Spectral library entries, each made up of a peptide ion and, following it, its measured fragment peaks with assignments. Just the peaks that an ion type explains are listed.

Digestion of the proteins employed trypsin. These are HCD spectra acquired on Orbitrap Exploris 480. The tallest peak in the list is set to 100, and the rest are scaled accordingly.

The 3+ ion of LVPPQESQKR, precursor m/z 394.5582
- mz[175.119] = 20 "y1"
- mz[185.164] = 68 "a2"
- mz[195.112] = 3 "internal PP"
- mz[198.123] = 4 "internal PQ-CO"
- mz[213.159] = 14 "b2"
- mz[226.118] = 11 "internal PQ"
- mz[259.656] = 2 "y4^2+"
- mz[291.491] = 5 "y7^3+"
- mz[303.213] = 4 "y2"
- mz[323.171] = 2 "internal PPQ"
- mz[323.841] = 26 "y8^3+"
- mz[355.161] = 4 "internal PQE"
- mz[379.201] = 6 "y6-H2O^2+"
- mz[379.693] = 8 "y6-NH3^2+"
- mz[388.206] = 5 "y6^2+"
- mz[427.727] = 4 "y7-H2O^2+"
- mz[428.220] = 6 "y7-NH3^2+"
- mz[436.732] = 100 "y7^2+"
- mz[452.212] = 4 "internal PPQE"
- mz[476.746] = 5 "y8-NH3^2+"
- mz[485.258] = 88 "y8^2+"
- mz[518.303] = 10 "y4"
- mz[647.346] = 27 "y5"
- mz[758.377] = 5 "y6-NH3"
- mz[775.404] = 27 "y6"
- mz[872.456] = 31 "y7"
Estimated confidence: 0.99